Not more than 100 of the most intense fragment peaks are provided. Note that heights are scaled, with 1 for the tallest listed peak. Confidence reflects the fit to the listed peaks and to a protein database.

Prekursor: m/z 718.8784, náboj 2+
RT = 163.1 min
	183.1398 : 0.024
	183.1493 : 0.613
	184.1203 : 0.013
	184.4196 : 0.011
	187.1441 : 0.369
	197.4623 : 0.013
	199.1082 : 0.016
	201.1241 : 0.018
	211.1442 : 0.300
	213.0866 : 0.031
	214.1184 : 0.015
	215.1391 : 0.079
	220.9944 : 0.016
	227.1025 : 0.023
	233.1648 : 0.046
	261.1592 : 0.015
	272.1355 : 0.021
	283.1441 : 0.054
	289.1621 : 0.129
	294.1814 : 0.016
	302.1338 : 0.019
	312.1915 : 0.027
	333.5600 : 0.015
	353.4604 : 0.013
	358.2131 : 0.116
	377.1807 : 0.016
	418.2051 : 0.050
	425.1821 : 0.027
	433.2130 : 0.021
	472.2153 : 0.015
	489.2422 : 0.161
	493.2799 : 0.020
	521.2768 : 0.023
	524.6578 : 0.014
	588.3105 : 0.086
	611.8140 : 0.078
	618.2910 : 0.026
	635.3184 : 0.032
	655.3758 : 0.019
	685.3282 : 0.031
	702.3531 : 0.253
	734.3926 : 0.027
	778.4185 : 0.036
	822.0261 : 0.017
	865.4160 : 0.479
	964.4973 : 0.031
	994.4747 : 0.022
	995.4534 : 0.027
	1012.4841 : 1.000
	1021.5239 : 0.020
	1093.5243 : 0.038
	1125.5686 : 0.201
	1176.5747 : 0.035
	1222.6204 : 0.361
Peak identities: 183.1493: internal LP-CO; 187.1441: a_2; 211.1442: internal LP; 214.1184: internal NV; 215.1391: b_2; 233.1648: internal IF-CO; 261.1592: internal IF; 272.1355: y_3-NH3; 289.1621: y_3; 294.1814: b_3-H2O; 312.1915: b_3; 358.2131: internal PIF; 377.1807: internal YNV; 418.2051: y_4; 425.1821: internal FYN; 433.2130: y_8(2+); 472.2153: y_5-NH3; 489.2422: y_5; 521.2768: internal PIFY; 588.3105: y_6; 611.8140: y_11(2+); 635.3184: internal PIFYN; 685.3282: y_7-NH3; 702.3531: y_7; 734.3926: internal PIFYNV; 865.4160: y_8; 994.4747: y_9-H2O; 995.4534: y_9-NH3; 1012.4841: y_9; 1125.5686: y_10; 1222.6204: y_11
Possible identities:
- TLPIFYNVAEGGR | 99%
Modifications: none
Chemical formula: C66H101N17O19
Monoisotopic mass: 1435.7460 Da
Mass error: -2.6 ppm
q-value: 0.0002
Observed mass: 1435.742 Da
Specificity: one end was not made by the enzyme

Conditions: Sample organism: Chlorobaculum tepidum TLS. Recorded for this sample: material: whole cell lysate; time: 40 hours post incubation. Protease for the digest: trypsin. Dissociation method: HCD.